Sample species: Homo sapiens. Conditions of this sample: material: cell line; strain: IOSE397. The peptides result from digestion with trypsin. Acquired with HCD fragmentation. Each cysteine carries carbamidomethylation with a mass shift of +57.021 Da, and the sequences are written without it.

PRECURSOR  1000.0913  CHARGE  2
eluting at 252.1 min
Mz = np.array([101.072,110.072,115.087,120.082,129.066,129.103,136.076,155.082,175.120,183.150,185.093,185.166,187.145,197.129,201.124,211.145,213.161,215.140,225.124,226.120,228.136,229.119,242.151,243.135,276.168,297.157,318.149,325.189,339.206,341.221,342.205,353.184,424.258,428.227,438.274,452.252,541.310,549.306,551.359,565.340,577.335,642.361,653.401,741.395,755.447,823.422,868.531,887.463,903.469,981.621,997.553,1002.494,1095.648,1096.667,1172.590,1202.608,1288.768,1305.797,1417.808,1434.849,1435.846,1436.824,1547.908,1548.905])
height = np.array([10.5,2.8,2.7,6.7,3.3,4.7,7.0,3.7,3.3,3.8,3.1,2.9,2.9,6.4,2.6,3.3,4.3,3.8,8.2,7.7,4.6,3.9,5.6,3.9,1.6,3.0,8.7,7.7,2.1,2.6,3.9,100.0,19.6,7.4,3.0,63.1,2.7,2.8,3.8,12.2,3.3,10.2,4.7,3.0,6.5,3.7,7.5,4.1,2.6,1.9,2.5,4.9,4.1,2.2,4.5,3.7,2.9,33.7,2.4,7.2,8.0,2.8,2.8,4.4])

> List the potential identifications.
- (pyro)-QIQVLEPLNLLITISGHK | near certain

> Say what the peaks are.
mz,ion
428.227,y4
541.310,y5
642.361,y6
755.447,y7
868.531,y8
981.621,y9
1095.648,y10
1305.797,y12
653.401,y12²⁺
1434.849,y13
1547.908,y14
225.124,b2
353.184,b3
452.252,b4
565.340,b5
129.103,y1-H2O
1288.768,y12-NH3
1417.808,y13-NH3
197.129,a2
325.189,a3
424.258,a4
183.150,internal PL-CO
185.166,internal VL-CO
187.145,internal IT-CO
201.124,internal IS
211.145,internal PL
213.161,internal VL
215.140,internal IT
228.136,internal QV
242.151,internal IQ
243.135,internal LE
341.221,internal IQV
342.205,internal VLE
438.274,internal PLNL
551.359,internal PLNLL
101.072,Imm-Q
110.072,Imm-H
1435.846,y13 M+1
1548.905,y14 M+1

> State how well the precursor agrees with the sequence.
We calculate m/z 1000.0830, so the error is +8.3 ppm.

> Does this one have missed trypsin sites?
No.